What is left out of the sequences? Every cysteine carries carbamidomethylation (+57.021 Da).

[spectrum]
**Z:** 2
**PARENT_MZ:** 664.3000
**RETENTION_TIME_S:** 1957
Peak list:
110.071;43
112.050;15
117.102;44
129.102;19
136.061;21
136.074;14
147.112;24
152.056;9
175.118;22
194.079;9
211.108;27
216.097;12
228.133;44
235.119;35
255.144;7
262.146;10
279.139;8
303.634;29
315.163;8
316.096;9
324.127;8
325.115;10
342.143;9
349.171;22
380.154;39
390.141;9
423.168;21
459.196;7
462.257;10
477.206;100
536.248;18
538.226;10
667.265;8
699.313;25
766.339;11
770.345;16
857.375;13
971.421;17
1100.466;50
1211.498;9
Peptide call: no confident match
Neutral mass: 1326.585 Da

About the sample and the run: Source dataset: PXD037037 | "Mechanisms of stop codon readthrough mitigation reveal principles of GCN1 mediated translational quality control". The study covers Caenorhabditis elegans and Homo sapiens. Enzyme: trypsin. MS2 spectra: HCD, acquired on Q Exactive HF.